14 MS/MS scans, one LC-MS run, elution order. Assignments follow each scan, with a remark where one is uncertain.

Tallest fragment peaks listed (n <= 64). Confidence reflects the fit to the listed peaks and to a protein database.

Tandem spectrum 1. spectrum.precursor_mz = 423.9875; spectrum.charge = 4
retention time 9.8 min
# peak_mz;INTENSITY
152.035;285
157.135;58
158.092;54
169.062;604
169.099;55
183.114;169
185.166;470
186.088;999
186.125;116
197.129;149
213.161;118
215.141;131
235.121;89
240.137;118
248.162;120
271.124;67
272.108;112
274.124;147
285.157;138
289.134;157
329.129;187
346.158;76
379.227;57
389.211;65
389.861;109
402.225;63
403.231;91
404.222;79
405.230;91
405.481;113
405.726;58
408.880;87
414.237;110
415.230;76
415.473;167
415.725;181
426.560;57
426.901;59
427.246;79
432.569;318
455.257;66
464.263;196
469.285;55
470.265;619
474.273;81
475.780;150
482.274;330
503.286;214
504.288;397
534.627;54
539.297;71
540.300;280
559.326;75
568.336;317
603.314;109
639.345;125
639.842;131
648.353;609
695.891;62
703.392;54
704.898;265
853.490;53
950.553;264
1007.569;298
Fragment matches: y2 = 248.162 | y4 = 482.274 | y7 = 853.490 | y7++ = 427.246 | y9 = 1007.569 | y9++ = 504.288 | y10++ = 568.336 | y10+++ = 379.227 | y11++ = 648.353 | y11+++ = 432.569 | y12++ = 704.898 | y12+++ = 470.265 | y13+++ = 503.286 | b2 = 186.088 | b3 = 285.157 | y4-H2O = 464.263 | y10-H2O++ = 559.326 | y11-H2O++ = 639.345 | y11-NH3++ = 639.842 | y12-H2O++ = 695.891 | b2-NH3 = 169.062 | a2 = 158.092 | int(VL-CO) = 185.166 | int(VL) = 213.161 | int(PH) = 235.121 | int(LC[+57.0215]) = 274.124 | int(C[+57.0215]K) = 289.134
Rank 1: GQVLC[+57.0215]KPGSVK[+57.0215]PHTK [60%] / GQVLC[+57.0215]K[+57.0215]PGSVKPHTK [10%]
The doubt is over which residue is modified.

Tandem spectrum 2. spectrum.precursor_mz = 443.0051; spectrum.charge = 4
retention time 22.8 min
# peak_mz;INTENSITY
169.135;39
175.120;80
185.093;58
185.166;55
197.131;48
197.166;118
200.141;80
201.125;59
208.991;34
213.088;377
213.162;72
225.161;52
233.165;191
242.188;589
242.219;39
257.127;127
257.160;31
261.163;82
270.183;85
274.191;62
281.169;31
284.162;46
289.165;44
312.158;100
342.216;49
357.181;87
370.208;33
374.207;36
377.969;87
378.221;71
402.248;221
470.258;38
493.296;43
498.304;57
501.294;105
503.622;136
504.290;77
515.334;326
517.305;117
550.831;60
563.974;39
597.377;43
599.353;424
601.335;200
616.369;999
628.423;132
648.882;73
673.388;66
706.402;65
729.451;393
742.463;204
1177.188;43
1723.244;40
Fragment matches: y1 = 175.120 | y2 = 274.191 | y4 = 504.290 | y5 = 601.335 | y8++ = 501.294 | y9++ = 550.831 | y10++ = 599.353 | y11++ = 648.882 | y12++ = 706.402 | y13+++ = 503.622 | y13++++ = 377.969 | b2 = 261.163 | y2-NH3 = 257.160 | a2 = 233.165 | int(PVS) = 284.162 | int(PDV) = 312.158 | int(SKK[+57.0215]P) = 498.304 | int(PVSKK[+57.0215]) = 597.377 | y13++++ M+1 = 378.221
Rank 1: IFPDVPVSKK[+57.0215]PTEVR [40%] / IFPDVPVSK[+57.0215]KPTEVR [30%]
The doubt is over which residue is modified.

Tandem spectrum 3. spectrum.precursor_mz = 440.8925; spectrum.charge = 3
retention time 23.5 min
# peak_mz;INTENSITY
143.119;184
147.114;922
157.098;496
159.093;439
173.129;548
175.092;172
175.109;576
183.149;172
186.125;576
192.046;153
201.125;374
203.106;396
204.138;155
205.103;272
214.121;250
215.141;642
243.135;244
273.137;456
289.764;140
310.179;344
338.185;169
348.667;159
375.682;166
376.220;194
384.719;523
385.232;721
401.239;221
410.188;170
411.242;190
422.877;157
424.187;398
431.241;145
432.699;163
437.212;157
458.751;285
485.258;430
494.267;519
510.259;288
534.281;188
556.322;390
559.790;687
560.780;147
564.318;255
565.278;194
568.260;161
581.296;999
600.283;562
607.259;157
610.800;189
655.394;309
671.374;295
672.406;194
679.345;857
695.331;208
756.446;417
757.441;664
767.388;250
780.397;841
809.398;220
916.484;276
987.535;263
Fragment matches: y1 = 147.114 | y2 = 310.179 | y6++ = 401.239 | y7 = 916.484 | y7++ = 458.751 | y8 = 987.535 | y8++ = 494.267 | y9++ = 559.790 | b2 = 203.106 | y8-H2O++ = 485.258 | a2 = 175.109
Rank 1: TTMADHLQIYK [99%]
Cleavage: one end was not made by the enzyme

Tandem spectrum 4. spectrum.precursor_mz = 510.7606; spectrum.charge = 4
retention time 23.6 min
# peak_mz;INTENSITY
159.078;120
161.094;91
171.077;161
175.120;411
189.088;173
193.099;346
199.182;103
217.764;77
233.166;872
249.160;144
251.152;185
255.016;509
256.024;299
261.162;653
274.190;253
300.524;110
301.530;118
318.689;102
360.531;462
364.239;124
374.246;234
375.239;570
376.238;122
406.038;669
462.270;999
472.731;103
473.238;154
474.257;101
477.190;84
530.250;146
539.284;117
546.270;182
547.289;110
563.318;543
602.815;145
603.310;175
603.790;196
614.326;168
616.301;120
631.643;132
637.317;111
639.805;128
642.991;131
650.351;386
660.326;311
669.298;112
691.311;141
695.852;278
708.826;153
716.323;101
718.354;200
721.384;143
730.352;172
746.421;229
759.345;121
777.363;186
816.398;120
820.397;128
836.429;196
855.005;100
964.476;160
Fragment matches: y1 = 175.120 | y2 = 274.190 | y3 = 375.239 | y4 = 462.270 | y5 = 563.318 | y6 = 650.351 | y7 = 721.384 | y9 = 964.476 | y13++ = 708.826 | y14++ = 777.363 | y17+++ = 642.991 | b2 = 261.162 | b3 = 374.246 | b8++ = 474.257 | b10++ = 602.815 | b11++ = 660.326 | b12++ = 695.852 | b13-H2O++ = 730.352 | a2 = 233.166 | int(AS) = 159.078 | int(ST-CO) = 161.094 | int(ST-H2O) = 171.077 | int(ST) = 189.088 | int(LH) = 251.152 | int(ILH) = 364.239
Rank 1: IFILHADHEQN[+0.9840]ASTSTVR [95%] / IFILHADHEQ[+0.9840]NASTSTVR [5%]
The doubt is over which residue is modified.

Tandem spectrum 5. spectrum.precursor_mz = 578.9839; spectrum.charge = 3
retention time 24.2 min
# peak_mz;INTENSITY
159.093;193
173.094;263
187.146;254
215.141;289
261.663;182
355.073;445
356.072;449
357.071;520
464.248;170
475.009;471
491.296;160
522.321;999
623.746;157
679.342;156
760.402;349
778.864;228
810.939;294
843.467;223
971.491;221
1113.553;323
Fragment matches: y4 = 522.321 | y4++ = 261.663 | y14++ = 760.402 | y15++ = 810.939 | b2 = 215.141 | b9 = 971.491 | b11 = 1113.553 | a2 = 187.146
Rank 1: ITVDRDEAAAAVPHIR selected as M+1 [90%]

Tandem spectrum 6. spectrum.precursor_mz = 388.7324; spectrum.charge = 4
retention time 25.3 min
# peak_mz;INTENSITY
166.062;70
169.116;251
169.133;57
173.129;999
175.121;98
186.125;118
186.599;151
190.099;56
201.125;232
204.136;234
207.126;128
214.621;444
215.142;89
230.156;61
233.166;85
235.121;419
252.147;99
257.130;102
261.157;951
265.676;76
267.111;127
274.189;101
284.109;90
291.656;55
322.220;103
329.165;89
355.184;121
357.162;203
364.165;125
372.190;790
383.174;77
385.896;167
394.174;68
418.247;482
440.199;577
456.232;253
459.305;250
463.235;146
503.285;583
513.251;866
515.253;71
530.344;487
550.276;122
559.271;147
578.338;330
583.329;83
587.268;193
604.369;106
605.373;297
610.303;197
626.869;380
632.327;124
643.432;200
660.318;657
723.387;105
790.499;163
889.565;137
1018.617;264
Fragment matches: y1 = 175.121 | y2 = 274.189 | y3 = 459.305 | y3++ = 230.156 | y4 = 530.344 | y4++ = 265.676 | y5 = 643.432 | y5++ = 322.220 | y6 = 790.499 | y7 = 889.565 | y8 = 1018.617 | y9++ = 578.338 | y9+++ = 385.896 | y10++ = 626.869 | y10+++ = 418.247 | b2 = 201.125 | a2 = 173.129 | int(PHE) = 364.165 | int(VPHE) = 463.235 | int(HEVF) = 513.251 | int(PHEVF) = 610.303 | int(PHEVFL) = 723.387
Rank 1: VTVPHEVFLAK[+57.0215]VR [90%]

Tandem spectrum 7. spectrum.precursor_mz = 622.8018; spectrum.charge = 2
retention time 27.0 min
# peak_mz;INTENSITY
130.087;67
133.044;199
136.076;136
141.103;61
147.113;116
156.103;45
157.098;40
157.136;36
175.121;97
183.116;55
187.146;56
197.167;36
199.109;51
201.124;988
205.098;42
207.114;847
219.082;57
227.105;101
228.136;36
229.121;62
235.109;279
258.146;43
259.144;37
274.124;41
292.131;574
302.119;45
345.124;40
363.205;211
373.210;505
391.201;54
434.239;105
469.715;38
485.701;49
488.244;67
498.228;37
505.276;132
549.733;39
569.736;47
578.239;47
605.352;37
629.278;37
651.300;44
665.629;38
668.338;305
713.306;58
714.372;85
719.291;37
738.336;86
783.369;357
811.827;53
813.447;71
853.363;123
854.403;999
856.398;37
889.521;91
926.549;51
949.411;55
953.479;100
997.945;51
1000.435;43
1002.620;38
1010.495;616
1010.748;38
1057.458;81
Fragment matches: y1 = 175.121 | y3 = 363.205 | y4 = 434.239 | y5 = 505.276 | y6 = 668.338 | y7 = 783.369 | y8 = 854.403 | y9 = 953.479 | y10 = 1010.495 | b2 = 235.109 | b3 = 292.131 | b4 = 391.201 | y2-NH3 = 259.144 | b3-H2O = 274.124 | a2 = 207.114 | int(GV) = 157.098 | int(FG) = 205.098 | int(GVA) = 228.136 | Y immonium = 136.076
Rank 1: SFGVADYAASTR [99%]
Cleavage: one end was not made by the enzyme

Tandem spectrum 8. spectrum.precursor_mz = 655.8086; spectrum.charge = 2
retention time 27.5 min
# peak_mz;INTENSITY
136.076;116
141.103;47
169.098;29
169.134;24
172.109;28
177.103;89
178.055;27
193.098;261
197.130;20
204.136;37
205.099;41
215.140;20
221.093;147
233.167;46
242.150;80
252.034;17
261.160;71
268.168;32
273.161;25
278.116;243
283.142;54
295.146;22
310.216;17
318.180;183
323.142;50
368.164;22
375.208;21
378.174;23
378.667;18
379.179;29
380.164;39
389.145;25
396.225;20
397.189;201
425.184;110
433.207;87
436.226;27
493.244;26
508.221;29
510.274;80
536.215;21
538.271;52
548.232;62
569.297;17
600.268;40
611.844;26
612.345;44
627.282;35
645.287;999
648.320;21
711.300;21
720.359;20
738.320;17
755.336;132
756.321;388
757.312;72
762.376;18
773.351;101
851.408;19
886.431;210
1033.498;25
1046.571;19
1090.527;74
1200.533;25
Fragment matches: y1 = 204.136 | y2 = 261.160 | y3 = 318.180 | y4 = 433.207 | y5 = 548.232 | y6 = 645.287 | y6++ = 323.142 | y7 = 773.351 | y8 = 886.431 | y9 = 1033.498 | y10 = 1090.527 | b2 = 221.093 | b3 = 278.116 | b4 = 425.184 | b5 = 538.271 | y6-H2O = 627.282 | y7-H2O = 755.336 | y7-NH3 = 756.321 | y7-H2O++ = 378.174 | y7-NH3++ = 378.667 | b6-H2O = 648.320 | a2 = 193.098 | a4 = 397.189 | a5 = 510.274 | int(GF-CO) = 177.103 | int(GF) = 205.099 | int(IQ) = 242.150 | int(YGF) = 368.164 | Y immonium = 136.076
Rank 1: GYGFIQPDDGGK[+57.0215] [60%] / GYGFIQPDD[+57.0215]GGK [10%]
The doubt is over which residue is modified.

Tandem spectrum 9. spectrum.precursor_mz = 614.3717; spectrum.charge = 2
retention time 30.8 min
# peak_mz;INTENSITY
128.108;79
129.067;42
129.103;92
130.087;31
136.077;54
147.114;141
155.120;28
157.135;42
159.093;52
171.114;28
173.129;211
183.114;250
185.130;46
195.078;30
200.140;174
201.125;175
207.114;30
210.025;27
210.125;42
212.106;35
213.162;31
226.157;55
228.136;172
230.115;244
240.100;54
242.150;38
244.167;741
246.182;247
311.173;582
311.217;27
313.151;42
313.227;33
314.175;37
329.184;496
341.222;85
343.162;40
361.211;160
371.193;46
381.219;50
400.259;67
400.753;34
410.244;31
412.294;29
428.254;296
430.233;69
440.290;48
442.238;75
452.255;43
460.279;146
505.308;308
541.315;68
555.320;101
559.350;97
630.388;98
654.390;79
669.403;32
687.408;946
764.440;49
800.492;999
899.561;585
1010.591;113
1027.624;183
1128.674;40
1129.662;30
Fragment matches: y1 = 147.114 | y2 = 246.182 | y3 = 361.211 | y4 = 460.279 | y5 = 559.350 | y6 = 630.388 | y7 = 687.408 | y8 = 800.492 | y8++ = 400.753 | y9 = 899.561 | y10 = 1027.624 | y11 = 1128.674 | b2 = 201.125 | b3 = 329.184 | b4 = 428.254 | b7 = 669.403 | y1-H2O = 129.103 | y1-NH3 = 130.087 | y10-NH3 = 1010.591 | y10-H2O++ = 505.308 | b2-H2O = 183.114 | b3-H2O = 311.173 | b4-H2O = 410.244 | a2 = 173.129 | a4 = 400.259 | int(GA) = 129.067 | int(IG) = 171.114 | int(QV-CO) = 200.140 | int(TQ-H2O) = 212.106 | int(VI) = 213.162 | int(QV) = 228.136 | int(TQ) = 230.115 | int(IGA) = 242.150 | int(VVD) = 314.175 | int(QVI) = 341.222
Rank 1: VTQVIGAVVDVK [99%]
Cleavage: one end was not made by the enzyme

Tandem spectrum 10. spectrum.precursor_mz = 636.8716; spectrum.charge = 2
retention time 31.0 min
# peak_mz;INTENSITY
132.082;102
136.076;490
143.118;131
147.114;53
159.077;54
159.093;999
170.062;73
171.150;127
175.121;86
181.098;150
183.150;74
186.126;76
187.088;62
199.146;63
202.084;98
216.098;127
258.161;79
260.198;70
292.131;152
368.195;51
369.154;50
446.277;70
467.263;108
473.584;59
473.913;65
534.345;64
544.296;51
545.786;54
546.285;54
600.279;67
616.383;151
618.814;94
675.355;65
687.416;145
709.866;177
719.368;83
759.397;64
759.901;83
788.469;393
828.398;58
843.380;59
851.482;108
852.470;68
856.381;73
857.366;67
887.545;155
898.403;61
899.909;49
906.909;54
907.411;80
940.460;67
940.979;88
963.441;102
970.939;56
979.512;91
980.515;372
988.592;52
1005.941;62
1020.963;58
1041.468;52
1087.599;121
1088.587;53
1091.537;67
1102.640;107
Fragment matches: y1 = 175.121 | y4 = 446.277 | y6 = 616.383 | y7 = 687.416 | y8 = 788.469 | y9 = 887.545 | y10 = 988.592 | y12 = 1102.640 | b5-H2O = 368.195 | b6-H2O = 467.263 | a2 = 143.118
Rank 1: GLGGTVTAGIISAR [99%]
Cleavage: one end was not made by the enzyme

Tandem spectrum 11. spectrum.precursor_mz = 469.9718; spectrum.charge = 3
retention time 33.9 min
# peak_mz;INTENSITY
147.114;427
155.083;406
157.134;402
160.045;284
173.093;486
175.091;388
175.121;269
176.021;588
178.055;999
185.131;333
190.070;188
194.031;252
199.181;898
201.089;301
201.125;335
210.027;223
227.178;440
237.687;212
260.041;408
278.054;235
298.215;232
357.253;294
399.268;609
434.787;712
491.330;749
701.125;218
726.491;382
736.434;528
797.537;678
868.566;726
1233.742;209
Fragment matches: y1 = 147.114 | y3 = 357.253 | y6 = 726.491 | y7 = 797.537 | y7++ = 399.268 | y8 = 868.566 | y8++ = 434.787 | y9++ = 491.330 | b2 = 201.089 | a2 = 173.093 | int(ALL) = 298.215
Rank 1: EALLLAAAK[+57.0215]LPIK [70%]

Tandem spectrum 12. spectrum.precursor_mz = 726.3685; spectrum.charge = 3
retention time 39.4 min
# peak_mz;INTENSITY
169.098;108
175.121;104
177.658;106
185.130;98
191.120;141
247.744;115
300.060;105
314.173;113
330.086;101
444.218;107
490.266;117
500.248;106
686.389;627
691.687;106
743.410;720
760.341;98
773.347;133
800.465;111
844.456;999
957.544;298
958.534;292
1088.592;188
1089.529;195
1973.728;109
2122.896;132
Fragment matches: y1 = 175.121 | y4 = 490.266 | y6 = 686.389 | y7 = 743.410 | y8 = 844.456 | y9 = 957.544 | y10 = 1088.592 | b8-NH3 = 773.347 | a2 = 191.120 | int(PA) = 169.098 | int(VDV) = 314.173
Rank 1: AFANIGSEPAMMLTGPVDVTR [90%]

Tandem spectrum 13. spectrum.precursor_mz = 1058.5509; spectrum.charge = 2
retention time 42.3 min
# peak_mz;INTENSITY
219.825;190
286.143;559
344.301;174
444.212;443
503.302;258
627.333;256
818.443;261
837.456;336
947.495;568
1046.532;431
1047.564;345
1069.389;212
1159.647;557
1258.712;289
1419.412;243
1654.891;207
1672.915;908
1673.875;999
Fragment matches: y4 = 503.302 | y7 = 818.443 | y8 = 947.495 | y10 = 1159.647 | y11 = 1258.712 | y15 = 1672.915 | b3 = 286.143 | b5 = 444.212 | y15-H2O = 1654.891
Rank 1: GIDASPTSEVLVEESVLGWK [90%]

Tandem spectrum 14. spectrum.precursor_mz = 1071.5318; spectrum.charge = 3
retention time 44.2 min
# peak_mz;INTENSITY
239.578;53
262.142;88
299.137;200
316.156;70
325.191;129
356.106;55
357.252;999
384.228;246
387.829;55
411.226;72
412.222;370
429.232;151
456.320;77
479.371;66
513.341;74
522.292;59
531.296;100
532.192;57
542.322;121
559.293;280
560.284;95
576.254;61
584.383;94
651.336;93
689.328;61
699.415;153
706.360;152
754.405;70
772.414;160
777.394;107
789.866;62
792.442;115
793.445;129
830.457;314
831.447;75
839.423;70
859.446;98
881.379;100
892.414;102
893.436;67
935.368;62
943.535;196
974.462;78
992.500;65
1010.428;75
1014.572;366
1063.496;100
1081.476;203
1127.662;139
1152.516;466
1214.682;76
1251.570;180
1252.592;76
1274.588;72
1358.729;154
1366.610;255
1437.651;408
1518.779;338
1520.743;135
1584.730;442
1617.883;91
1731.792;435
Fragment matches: y3 = 357.252 | y4 = 456.320 | y5 = 513.341 | y6 = 584.383 | y7 = 699.415 | y8 = 830.457 | y9 = 943.535 | y10 = 1014.572 | y11 = 1127.662 | y12 = 1214.682 | int(AGVP) = 325.191
Rank 1: VVSEITESNGSSSMATVC[+57.0215]GTSLALMDAGVPLK selected as M+1 [45%] / VVSEITESNGSSSMATVC[+57.0215]GTSLALMDAGVPIK selected as M+1 [45%]
Mass alone cannot separate the I and L versions.

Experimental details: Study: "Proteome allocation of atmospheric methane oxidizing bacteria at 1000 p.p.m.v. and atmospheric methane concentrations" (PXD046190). The study's record names Methylocystis rosea SV97 and Methylocapsa palsarum. Conditions of this sample: strain: MG08; material: cells from filter culture. Peptides were generated by digestion with trypsin. Measured on Orbitrap Exploris 480 (HCD).